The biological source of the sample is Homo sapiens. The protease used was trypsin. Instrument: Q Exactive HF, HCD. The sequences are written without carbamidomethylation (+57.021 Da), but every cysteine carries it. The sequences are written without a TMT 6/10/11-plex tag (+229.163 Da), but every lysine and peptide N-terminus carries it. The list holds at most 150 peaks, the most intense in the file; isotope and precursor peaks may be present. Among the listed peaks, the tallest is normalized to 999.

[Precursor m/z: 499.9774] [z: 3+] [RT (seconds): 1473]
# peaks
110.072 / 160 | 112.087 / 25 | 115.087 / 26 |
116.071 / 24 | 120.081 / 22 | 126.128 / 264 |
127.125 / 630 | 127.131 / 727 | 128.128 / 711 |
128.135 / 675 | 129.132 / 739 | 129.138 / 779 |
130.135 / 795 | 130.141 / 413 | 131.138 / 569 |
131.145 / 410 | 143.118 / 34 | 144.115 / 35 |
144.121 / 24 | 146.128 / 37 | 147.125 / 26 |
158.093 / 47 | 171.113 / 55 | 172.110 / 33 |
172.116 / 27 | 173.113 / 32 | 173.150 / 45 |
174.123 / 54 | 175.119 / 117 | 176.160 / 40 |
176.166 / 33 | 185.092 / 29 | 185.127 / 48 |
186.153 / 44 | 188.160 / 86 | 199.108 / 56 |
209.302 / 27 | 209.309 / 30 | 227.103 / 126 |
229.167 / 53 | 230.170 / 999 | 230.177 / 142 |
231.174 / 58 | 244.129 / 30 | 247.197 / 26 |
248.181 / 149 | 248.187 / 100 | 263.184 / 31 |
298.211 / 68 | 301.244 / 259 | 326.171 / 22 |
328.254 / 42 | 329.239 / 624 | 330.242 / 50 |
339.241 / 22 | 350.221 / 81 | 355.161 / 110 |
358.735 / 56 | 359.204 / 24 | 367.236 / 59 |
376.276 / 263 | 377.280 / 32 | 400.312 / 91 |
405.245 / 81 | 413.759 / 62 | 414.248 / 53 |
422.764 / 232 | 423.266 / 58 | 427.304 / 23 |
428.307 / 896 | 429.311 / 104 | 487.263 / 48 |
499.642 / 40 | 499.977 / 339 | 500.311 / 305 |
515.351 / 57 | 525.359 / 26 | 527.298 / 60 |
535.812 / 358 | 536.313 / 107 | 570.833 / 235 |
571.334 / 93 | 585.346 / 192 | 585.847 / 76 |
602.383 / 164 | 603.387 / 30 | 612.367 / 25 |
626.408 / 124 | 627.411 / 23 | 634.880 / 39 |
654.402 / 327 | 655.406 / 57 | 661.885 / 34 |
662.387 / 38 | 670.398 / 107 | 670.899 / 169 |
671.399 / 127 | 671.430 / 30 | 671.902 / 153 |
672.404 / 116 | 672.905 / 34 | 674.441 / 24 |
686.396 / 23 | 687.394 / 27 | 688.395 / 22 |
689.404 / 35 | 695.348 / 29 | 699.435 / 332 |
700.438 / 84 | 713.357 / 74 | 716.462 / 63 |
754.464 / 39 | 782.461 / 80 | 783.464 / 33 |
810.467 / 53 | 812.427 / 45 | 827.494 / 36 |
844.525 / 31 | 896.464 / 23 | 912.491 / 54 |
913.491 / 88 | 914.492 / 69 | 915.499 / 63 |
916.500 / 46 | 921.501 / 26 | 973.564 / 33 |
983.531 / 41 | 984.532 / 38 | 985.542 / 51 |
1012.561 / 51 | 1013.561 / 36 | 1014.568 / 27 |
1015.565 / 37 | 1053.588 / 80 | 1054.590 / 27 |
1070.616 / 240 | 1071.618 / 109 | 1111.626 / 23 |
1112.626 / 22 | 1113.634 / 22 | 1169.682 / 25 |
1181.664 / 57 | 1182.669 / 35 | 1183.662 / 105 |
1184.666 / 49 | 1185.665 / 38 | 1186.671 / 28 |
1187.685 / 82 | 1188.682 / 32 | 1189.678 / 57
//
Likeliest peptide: VVPEQPSRK [very strong, 99%]
Modified residues: only the fixed ones | Mass error: +1.5 ppm | Share of listed intensity explained: 75% | Bond coverage: 6 of 8 | Species: Homo sapiens | Measured neutral mass: 1496.910 Da | Residues whose order the peaks leave open: P6-R8
Labelled peaks:
y1	376.276
y4	716.462
y4^2	358.735
y5	844.525
y5^2	422.764
y6	973.564
y7	1070.616
y7^2	535.812
y8	1169.682
y8^2	585.346
b1	329.239
b2	428.307
b3	525.359
b4	654.402
b5	782.461
y2-NH3	515.351
y3-NH3	602.383
y4-NH3	699.435
y4-NH3^2	350.221
y5-NH3	827.494
y5-H2O^2	413.759
y5-NH3^2	414.248
y7-NH3	1053.588
y7-NH3^2	527.298
a1	301.244
a2	400.312
a4	626.408
a5	754.464
parent^3	499.977
internal PS	185.092
internal PE-CO	199.108
internal PE	227.103
internal VPE	326.171
internal PEQ	355.161
internal PEQPSR	695.348
R-NH3 immonium	112.087
intact tag	230.170
tag reporter	126.128
tag reporter	127.125
tag reporter	127.131
tag reporter	128.128
tag reporter	128.135
tag reporter	129.132
tag reporter	129.138
tag reporter	130.135
tag reporter	130.141
tag reporter	131.138
tag reporter	131.145
intact tag 13C	231.174
b1 13C	330.242
y1 13C	377.280
y5^2 13C	423.266
b2 13C	429.311
parent^3 13C	500.311
y7^2 13C	536.313
y8^2 13C	585.847
y3-NH3 13C	603.387
a4 13C	627.411
b4 13C	655.406
y4-NH3 13C	700.438
b5 13C	783.464
y7-NH3 13C	1054.590
y7 13C	1071.618